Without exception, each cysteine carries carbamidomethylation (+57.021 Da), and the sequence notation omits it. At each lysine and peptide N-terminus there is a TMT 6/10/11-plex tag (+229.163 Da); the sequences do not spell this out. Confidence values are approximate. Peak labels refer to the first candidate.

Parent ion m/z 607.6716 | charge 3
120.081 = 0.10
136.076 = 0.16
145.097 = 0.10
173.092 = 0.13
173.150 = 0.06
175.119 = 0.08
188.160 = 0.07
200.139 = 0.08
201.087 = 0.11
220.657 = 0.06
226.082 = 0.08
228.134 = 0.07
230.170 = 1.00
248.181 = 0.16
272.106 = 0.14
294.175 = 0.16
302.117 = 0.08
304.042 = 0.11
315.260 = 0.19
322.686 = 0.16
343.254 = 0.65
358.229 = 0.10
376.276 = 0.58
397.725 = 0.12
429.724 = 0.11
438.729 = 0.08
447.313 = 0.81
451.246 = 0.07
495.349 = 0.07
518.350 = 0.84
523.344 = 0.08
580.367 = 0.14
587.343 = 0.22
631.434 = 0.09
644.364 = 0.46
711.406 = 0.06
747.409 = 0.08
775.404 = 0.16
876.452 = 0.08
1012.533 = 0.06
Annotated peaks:
145.097,internal TA-CO
173.092,internal TA
200.139,internal NL-CO
201.087,internal AE
228.134,internal NL
230.170,tag ion
302.117,internal PM(ox)G
315.260,a1
343.254,b1
376.276,y1
447.313,y2
518.350,y3
523.344,b3-CH4SO
580.367,b4-CH4SO
587.343,b3
631.434,y4
644.364,b4
711.406,b5-CH4SO
747.409,a5
775.404,b5
876.452,b6
1012.533,b8-CH4SO
First choice: LPM(ox)GMTAENLAAK - confident, 99%
Mods: oxidation on M3 | Chemical formula: C73[13C]8H139N17[15N]2O23S2 | Share of listed intensity explained: 76% | Bond coverage: 9 of 12 | Protein: 3-ketoacyl-CoA thiolase, mitochondrial (Acaa2, Q8BWT1) | Position in protein: 159-171 | Precursor neutral mass: 1819.993 Da | Order not shown by the fragments: P2-M3, A7-N9

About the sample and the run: Sampled organism(s): Mus musculus. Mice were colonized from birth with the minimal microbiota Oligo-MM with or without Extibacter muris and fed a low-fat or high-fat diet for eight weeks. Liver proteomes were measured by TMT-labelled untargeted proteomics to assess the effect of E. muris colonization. Conditions of this sample: material: liver. Digestion protease: trypsin. The spectra were recorded on Q Exactive HF.